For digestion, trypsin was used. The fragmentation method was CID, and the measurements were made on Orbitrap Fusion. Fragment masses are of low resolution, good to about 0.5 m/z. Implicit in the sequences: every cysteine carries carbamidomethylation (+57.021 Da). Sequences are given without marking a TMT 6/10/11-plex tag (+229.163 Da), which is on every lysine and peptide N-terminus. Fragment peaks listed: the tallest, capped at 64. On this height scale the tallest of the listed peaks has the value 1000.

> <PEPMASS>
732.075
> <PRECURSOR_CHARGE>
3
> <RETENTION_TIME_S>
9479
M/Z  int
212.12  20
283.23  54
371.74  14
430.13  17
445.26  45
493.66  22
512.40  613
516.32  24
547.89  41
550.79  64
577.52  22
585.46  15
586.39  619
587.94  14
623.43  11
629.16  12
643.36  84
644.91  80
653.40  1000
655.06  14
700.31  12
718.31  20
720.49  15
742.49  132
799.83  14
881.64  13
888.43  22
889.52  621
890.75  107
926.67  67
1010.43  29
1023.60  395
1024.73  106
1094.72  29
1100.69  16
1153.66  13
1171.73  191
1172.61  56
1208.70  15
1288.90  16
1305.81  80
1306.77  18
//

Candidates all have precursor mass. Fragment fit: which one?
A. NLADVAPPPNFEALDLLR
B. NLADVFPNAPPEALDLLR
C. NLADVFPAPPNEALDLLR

It's B: NLADVFPNAPPEALDLLR. b and y ions that find a matching peak: 5 for A, 16 for B and 9 for C.

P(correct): 99%
Assigned peaks: 653.40 y12²⁺, 889.52 b6, 586.39 b9²⁺, 512.40 y9²⁺, 1023.60 y9, 1171.73 b9, 742.49 b5, 1024.73 y9 iso1, 643.36 b4, 1305.81 y12, 926.67 y8, 550.79 b8²⁺, 1172.61 b9 iso1, 445.26 b6²⁺, 547.89 y10²⁺, 1094.72 y10, 516.32 y4, 577.52 b9-H2O²⁺, 888.43 b15-H2O²⁺, 1306.77 y12 iso1, 1100.69 b8, 1208.70 y11